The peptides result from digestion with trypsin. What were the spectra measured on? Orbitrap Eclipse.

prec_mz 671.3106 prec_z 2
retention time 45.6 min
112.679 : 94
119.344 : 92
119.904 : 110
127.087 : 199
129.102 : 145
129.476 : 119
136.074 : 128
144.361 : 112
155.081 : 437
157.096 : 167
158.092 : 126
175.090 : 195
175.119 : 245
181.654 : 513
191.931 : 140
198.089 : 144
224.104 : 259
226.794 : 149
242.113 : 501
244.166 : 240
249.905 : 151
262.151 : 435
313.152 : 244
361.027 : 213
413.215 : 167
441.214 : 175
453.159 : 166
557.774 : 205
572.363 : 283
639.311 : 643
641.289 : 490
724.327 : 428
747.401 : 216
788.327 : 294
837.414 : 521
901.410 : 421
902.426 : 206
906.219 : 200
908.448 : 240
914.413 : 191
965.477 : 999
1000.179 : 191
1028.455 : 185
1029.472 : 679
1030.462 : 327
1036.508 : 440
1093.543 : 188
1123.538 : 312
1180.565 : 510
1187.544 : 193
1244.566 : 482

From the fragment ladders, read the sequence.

Charge 2+ and m/z 671.3106 put the neutral mass of the precursor at 1340.607 Da.

y ladder, read from the C-terminal end, beginning with water plus a proton (19.018):
y1 175.119: +156.101 = R
y2 262.151: +87.032 = S
y(n) 641.289: +379.138 = an unresolved gap
y(n) 788.327: +147.038 = M(+15.99)
y(n) 901.410: +113.083 = L/I
y(n) 1029.472: +128.062 = perhaps Q, or A + G (order unknown)
y(n) 1187.544: +158.072 = perhaps A + S, or G + T (order unknown)
y(n) 1244.566: +57.022 = G
Remaining mass between the last y ion and MH+: 97.05 = P

b-ion series, N-terminus onward, starting at 1.007 (a proton):
b2 155.081: +154.074 = perhaps G + P (order unknown)
b3 242.113: +87.032 = S
b4 313.152: +71.039 = A
b(n) 441.214: +128.062 = perhaps Q, or A + G (order unknown)

The steps fix PGSA<gap 128.062>LM[+15.9949]<gap 379.138>SR, where a mass stands for residues that they leave open. L = Leu or Ile.

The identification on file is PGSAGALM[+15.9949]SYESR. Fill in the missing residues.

The gap of 128.062 is GA, calculated 128.059.
The gap of 379.138 is SYE, calculated 379.138.
Peptide mass: 1340.603 Da (calculated).

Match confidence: confident, 99%
Ions assigned: 127.087 is a2, 136.074 is Imm-Y, 155.081 is b2, 158.092 is y1-NH3, 175.119 is y1, 224.104 is b3-H2O, 242.113 is b3, 262.151 is y2, 313.152 is b4, 413.215 is a6, 441.214 is b6, 639.311 is precursor-CH4SO^2+, 641.289 is y5, 724.327 is y6-CH4SO, 788.327 is y6, 837.414 is y7-CH4SO, 901.410 is y7, 908.448 is y8-CH4SO, 965.477 is y9-CH4SO, 1029.472 is y9, 1036.508 is y10-CH4SO, 1123.538 is y11-CH4SO, 1180.565 is y12-CH4SO, 1187.544 is y11, 1244.566 is y12